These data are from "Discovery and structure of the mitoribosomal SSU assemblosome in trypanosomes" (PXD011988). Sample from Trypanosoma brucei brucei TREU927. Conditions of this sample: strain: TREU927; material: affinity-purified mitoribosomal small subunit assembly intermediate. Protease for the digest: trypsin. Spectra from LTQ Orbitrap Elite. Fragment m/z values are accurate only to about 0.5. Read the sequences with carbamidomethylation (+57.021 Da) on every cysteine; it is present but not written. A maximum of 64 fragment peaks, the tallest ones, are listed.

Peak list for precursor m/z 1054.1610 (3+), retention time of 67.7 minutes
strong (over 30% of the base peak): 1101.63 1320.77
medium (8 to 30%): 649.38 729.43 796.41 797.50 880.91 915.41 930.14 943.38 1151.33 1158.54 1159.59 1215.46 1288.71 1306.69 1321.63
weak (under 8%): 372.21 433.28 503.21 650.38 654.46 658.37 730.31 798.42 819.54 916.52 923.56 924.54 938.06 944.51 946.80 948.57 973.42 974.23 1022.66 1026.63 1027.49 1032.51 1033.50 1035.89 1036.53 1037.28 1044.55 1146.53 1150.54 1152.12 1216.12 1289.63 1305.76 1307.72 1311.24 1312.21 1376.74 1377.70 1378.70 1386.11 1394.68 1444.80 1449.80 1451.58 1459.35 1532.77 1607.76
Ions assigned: 1101.63 = y20++; 1215.46 = y22++ +EV; 1320.77 = y24++ +PL; 880.91 = y24+++; 1386.11 = y25++ +M; 1036.53 = y8-NH3; 372.21 = b3-H2O; 503.21 = b4-H2O; 1151.33 = y21++ or b22++
Peptide call: ELM[+15.9949]MPLEVGENSFAAN[+0.9840]GQATHGNLFYFR (confidence 0.45); ELM[+15.9949]MPLEVGEN[+0.9840]SFAANGQATHGNLFYFR (confidence 0.30); ELM[+15.9949]MPLEVGENSFAANGQ[+0.9840]ATHGNLFYFR (confidence 0.05)